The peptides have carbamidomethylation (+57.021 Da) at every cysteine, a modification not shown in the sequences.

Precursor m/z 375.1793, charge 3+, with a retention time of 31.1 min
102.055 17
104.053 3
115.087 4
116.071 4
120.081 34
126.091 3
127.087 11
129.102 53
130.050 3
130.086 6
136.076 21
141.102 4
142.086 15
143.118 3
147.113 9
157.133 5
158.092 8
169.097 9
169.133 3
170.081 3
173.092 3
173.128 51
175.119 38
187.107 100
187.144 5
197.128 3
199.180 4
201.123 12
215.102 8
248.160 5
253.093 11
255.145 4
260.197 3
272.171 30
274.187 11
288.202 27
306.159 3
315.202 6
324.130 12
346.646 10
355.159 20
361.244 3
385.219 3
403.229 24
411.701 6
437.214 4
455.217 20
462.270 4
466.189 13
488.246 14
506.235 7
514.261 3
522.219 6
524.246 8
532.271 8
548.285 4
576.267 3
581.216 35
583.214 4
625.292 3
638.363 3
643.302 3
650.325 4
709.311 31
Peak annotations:
104.053: immonium M
158.092: y1-17
175.119: y1
187.107: a2
215.102: b2
306.159: y2
346.646: y5-17^2
355.159: y5^2
411.701: y6^2
455.217: y7^2
466.189: y3
581.216: y4
709.311: y5
Putative peptide: DVSLKDCMR - high, 99%
Mods: only the fixed ones | Calculated monoisotopic mass: 1122.5162 Da | Precursor mass error: -0.1 ppm | Cleavages seen: 7 of 8 | Protein match: DNA mismatch repair protein Msh6 (MSH6, P52701) | Species: Homo sapiens | Observed mass: 1122.516 Da | Stretches of unproven order: D1-V2

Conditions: The specimen is from Homo sapiens. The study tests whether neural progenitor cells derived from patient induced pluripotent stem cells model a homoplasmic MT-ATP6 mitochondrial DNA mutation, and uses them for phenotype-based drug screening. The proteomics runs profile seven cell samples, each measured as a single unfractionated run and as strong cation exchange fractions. Recorded for this sample: method: strong cation exchange fractionation; extract: strong cation exchange peptide fraction; fraction: SCX fraction 4. Digest: trypsin. Precursors were fragmented using HCD.